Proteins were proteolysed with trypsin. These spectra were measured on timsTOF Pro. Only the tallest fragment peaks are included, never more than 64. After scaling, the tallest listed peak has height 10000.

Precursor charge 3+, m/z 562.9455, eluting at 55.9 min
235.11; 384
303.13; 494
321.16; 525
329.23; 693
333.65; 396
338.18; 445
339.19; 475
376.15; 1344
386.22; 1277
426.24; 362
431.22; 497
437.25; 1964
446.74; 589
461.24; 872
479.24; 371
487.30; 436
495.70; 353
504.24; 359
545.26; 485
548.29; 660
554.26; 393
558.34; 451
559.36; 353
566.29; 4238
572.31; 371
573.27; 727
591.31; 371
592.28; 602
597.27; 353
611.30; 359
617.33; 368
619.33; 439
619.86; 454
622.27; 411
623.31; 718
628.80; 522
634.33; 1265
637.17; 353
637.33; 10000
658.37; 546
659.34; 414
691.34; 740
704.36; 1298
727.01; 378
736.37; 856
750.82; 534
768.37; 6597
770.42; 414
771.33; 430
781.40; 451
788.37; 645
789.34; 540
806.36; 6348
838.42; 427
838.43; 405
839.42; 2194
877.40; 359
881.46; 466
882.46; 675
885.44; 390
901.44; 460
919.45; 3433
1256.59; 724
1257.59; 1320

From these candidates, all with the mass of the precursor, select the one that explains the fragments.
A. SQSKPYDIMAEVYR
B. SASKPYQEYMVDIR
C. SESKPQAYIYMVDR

Pick A, SQSKPYDIMAEVYR. Matched fragment ions of the b and y series: 14 for A, 1 for B and 0 for C.

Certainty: confident, 99%
Assignments: {"303.13": "b3+", "321.16": "y2-NH3+", "338.18": "y2+", "431.22": "b4+", "437.25": "y3+", "566.29": "y4+", "628.80": "y10++", "637.33": "y5+", "691.34": "b6+", "736.37": "y12++", "768.37": "y6+", "788.37": "b7-H2O+", "789.34": "b7-NH3+", "806.36": "b7+", "881.46": "y7+", "901.44": "b8-H2O+", "919.45": "b8+", "1256.59": "y10+"}